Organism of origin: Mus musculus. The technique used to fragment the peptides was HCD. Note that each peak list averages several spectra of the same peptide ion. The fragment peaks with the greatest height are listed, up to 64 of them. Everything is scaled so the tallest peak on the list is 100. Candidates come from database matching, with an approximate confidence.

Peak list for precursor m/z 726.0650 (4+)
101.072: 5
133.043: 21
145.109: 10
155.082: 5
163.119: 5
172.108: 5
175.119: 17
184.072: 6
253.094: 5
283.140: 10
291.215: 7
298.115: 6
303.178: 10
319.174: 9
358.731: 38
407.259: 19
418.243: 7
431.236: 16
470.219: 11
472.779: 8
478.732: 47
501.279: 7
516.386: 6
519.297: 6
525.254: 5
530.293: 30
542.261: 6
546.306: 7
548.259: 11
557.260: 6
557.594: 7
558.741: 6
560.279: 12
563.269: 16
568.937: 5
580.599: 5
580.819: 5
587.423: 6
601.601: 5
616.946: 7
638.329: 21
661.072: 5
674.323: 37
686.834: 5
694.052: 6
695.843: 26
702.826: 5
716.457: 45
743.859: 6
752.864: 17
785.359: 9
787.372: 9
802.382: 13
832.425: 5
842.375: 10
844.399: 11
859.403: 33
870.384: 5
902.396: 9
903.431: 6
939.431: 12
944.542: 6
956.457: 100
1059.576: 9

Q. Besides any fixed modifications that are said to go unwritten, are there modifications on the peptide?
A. Yes. Mods: an iTRAQ 4-plex tag on the N-terminus, an iTRAQ 4-plex tag on K2, phosphorylation on S12 and carbamidomethylation on C14.

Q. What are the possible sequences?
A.
1. (itraq4)-VK(itraq4)AEPMDTDDNS(ph)NC(cam)PGQNEQQR: 98%

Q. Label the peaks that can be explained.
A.
- 101.072: imm(Q)
- 133.043: imm(C(cam))
- 145.109: cleaved tag
- 155.082: internal PG
- 175.119: y1
- 283.140: internal PGQ
- 303.178: y2
- 358.731: b4 2+
- 407.259: b5 2+
- 431.236: y3
- 470.219: y8-NH3 2+
- 472.779: b6 2+
- 478.732: y8 2+
- 530.293: b7 2+
- 542.261: y4-H2O
- 560.279: y4
- 580.819: b8 2+
- 638.329: b9 2+
- 674.323: y5
- 686.834: b10-H2O 2+
- 695.843: b10 2+
- 716.457: b4
- 743.859: b11-H2O 2+
- 752.864: b11 2+
- 785.359: y6-NH3
- 787.372: b12-H3PO4 2+
- 802.382: y6
- 842.375: y7-NH3
- 844.399: b13-H3PO4 2+
- 859.403: y7
- 939.431: y8-NH3
- 944.542: b6
- 956.457: y8
- 1059.576: b7

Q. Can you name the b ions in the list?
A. b4, b5, b6, b7, b8, b9, b10 and b11.